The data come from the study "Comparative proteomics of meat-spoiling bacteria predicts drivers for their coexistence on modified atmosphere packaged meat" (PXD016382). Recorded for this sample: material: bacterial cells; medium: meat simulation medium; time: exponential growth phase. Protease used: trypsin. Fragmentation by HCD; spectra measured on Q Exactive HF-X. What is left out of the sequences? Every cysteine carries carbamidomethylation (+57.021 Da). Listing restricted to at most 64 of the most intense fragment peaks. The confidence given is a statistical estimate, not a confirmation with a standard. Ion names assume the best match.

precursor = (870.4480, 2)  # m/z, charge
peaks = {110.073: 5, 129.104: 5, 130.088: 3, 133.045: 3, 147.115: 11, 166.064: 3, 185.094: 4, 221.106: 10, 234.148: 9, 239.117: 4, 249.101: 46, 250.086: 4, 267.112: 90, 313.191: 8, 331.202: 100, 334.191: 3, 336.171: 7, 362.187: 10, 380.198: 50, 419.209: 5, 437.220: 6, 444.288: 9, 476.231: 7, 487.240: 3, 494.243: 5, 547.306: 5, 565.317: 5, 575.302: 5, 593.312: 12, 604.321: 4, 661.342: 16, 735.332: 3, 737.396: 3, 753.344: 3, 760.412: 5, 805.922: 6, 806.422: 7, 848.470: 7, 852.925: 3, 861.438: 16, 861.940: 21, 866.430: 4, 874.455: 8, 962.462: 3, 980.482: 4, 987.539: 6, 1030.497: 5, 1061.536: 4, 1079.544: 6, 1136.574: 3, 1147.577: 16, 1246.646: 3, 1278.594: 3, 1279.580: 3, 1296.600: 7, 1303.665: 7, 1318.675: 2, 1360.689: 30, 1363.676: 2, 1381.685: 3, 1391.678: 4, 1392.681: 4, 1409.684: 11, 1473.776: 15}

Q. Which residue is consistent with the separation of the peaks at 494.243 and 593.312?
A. Measured gap 99.069 versus residue mass 99.068: a match to valine (V).

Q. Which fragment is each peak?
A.
110.073	imm. H
129.104	y1-H2O
130.088	y1-NH3
133.045	imm. C(cam)
147.115	y1
185.094	int PS
234.148	y2
239.117	a2
249.101	b2-H2O
267.112	b2
313.191	y3-H2O
331.202	y3
362.187	b3-H2O
380.198	b3
419.209	b4-H2O
437.220	b4
444.288	y4
476.231	b5-H2O
487.240	int VCLN
494.243	b5
565.317	a6
575.302	b6-H2O
593.312	b6
604.321	y5
661.342	y6
735.332	b7-H2O
737.396	y14++
753.344	b7
760.412	y7
805.922	y15++
806.422	y15++ isotope
861.438	p-H2O++
861.940	p-H2O++ isotope
866.430	b8
874.455	y8
962.462	b9-H2O
980.482	b9
987.539	y9
1061.536	b10-H2O
1079.544	b10
1136.574	b11
1147.577	y10
1246.646	y11
1278.594	b12-H2O
1279.580	b12-NH3
1296.600	b12
1303.665	y12
1360.689	y13
1381.685	a13
1391.678	b13-H2O
1392.681	b13-H2O isotope
1409.684	b13
1473.776	y14

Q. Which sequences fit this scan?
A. EHIGGVCLNVGCIPSK [99%]

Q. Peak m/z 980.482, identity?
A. m/z 980.482 is b9: the first 9 residues (EHIGGVCLN), charge 1+.